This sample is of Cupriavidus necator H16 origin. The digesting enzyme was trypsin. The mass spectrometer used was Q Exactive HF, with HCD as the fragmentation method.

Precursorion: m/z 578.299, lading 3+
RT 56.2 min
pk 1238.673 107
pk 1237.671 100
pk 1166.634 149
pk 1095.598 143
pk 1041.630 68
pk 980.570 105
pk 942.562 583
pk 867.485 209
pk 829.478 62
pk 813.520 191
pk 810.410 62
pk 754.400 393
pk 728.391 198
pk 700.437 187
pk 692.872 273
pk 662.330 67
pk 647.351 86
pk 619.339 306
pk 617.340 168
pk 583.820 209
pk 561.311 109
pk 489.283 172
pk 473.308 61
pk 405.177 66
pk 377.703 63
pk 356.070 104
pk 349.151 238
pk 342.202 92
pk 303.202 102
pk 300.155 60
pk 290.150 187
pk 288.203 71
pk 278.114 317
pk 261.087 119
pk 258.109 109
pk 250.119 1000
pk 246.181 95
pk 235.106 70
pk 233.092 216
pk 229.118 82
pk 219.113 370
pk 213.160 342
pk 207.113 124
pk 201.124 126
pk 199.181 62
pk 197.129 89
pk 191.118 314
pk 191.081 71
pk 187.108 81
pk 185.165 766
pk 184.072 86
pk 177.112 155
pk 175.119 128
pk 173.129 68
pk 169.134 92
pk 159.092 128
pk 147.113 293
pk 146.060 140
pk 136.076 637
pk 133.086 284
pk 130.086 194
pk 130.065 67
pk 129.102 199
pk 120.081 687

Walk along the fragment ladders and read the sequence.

Since the precursor at m/z 578.299 has charge 3+, its neutral mass is 1731.875 Da.

Starting from water plus a proton (19.018), the y series reads from the C-terminus:
y1 147.113: +128.095 = K
y2 246.181: +99.068 = V
y3 303.202: +57.021 = G
y4 489.283: +186.081 = W
y5 617.340: +128.057 = Q
y6 754.400: +137.060 = H
y7 867.485: +113.085 = L/I
y8 980.570: +113.085 = L/I
y9 1095.598: +115.028 = D
y10 1166.634: +71.036 = A
y11 1237.671: +71.037 = A
Spacing between the final y ion and MH+: 495.21 = a gap (residues unknown)

b series from the N-terminal end, starting value H+ (1.007):
b2 278.114: +277.107 = possibly N + Y (order not shown)
b3 349.151: +71.037 = A

Given the precursor mass, the b ion at 349.151 and the y ion at 1237.671 break bonds that are 147.07 apart: F

What the steps support is (277.107 Da)AFAADLLHQWGVK; they leave the rest open. L is written for L/I.

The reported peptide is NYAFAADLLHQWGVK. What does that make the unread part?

Gap 277.107 -> NY (277.106)
Its calculated mass is 1731.873 Da, and the precursor gives 1731.875.

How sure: 0.99
Annotated peaks:
| m/z | ion |
|---|---|
| 120.081 | imm. F |
| 129.102 | y1-H2O |
| 130.086 | y1-NH3 |
| 136.076 | imm. Y |
| 147.113 | y1 |
| 159.092 | imm. W |
| 191.118 | AF-CO internal |
| 201.124 | DL-CO internal |
| 207.113 | YA-CO internal |
| 219.113 | AF internal |
| 229.118 | DL internal |
| 235.106 | YA internal |
| 246.181 | y2 |
| 250.119 | a2 |
| 258.109 | AAD internal |
| 261.087 | b2-NH3 |
| 278.114 | b2 |
| 290.150 | AFA internal |
| 300.155 | ADL internal |
| 303.202 | y3 |
| 342.202 | DLL internal |
| 349.151 | b3 |
| 377.703 | y6++ |
| 405.177 | FAAD internal |
| 489.283 | y4 |
| 583.820 | y10++ |
| 617.340 | y5 |
| 619.339 | y11++ |
| 692.872 | y12++ |
| 728.391 | y13++ |
| 754.400 | y6 |
| 867.485 | y7 |
| 980.570 | y8 |
| 1095.598 | y9 |
| 1166.634 | y10 |
| 1237.671 | y11 |
| 1238.673 | y11 M+1 |